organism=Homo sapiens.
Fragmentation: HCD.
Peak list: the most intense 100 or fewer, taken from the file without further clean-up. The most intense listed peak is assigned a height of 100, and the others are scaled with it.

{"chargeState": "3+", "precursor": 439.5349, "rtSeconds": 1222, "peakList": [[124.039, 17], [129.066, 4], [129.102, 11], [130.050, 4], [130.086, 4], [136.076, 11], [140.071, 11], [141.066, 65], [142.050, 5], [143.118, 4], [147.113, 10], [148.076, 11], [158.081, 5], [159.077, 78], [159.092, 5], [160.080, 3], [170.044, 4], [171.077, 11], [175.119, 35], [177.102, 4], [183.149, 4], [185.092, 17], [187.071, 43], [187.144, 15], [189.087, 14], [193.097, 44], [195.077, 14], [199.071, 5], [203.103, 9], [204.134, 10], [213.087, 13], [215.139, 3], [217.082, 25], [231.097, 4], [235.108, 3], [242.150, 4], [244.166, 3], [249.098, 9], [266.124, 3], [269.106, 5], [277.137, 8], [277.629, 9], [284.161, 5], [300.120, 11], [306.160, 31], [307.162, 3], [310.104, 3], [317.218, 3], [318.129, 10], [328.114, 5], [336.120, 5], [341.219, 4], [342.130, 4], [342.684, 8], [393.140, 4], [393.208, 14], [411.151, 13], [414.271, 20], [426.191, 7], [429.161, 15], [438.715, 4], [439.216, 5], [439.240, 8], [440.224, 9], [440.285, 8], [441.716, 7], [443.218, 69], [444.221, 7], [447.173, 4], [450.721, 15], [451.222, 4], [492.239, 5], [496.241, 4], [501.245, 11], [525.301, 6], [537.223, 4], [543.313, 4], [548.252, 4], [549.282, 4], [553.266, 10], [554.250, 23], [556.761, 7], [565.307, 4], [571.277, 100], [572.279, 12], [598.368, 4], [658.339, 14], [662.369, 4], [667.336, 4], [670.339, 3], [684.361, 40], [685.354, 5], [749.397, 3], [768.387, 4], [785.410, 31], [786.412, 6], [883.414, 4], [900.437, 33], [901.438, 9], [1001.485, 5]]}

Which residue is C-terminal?
R, arginine.

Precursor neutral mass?
1315.583 Da [(m/z − 1.00728) × 3].

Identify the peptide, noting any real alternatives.
GEETDTIQHMR
Conf.: confident
Runners-up: none

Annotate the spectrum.
a2 at 159.077 | a2 13C at 160.080 | y1 at 175.119 | b2 at 187.071 | int(TI-CO) at 187.144 | int(TD-CO) at 189.087 | int(TD-H2O) at 199.071 | int(ET-CO) at 203.103 | int(ET-H2O) at 213.087 | int(TI) at 215.139 | int(TD) at 217.082 | int(ET) at 231.097 | int(IQ) at 242.150 | int(QH) at 266.124 | int(HM) at 269.106 | y4-NH3^2 at 277.629 | int(TDT-H2O) at 300.120 | y2 at 306.160 | y2 13C at 307.162 | int(TDT) at 318.129 | y5^2 at 342.684 | y6^2 at 393.208 | y3-NH3 at 426.191 | y7-H2O^2 at 441.716 | y3 at 443.218 | y3 13C at 444.221 | int(ETDT) at 447.173 | y7^2 at 450.721 | y7^2 13C at 451.222 | y8-H2O^2 at 492.239 | y8^2 at 501.245 | y4-H2O at 553.266 | y4-NH3 at 554.250 | y9-H2O^2 at 556.761 | y4 at 571.277 | y4 13C at 572.279 | y5-NH3 at 667.336 | y5 at 684.361 | y6-NH3 at 768.387 | y6 at 785.410 | y6 13C at 786.412 | y7-NH3 at 883.414 | y7 at 900.437 | y7 13C at 901.438 | y8 at 1001.485

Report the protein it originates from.
Carnitine O-palmitoyltransferase 1, liver isoform (CPT1A, P50416), residues 319 to 329.

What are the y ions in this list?
y1, y2, y3, y4, y5, y6, y7 and y8.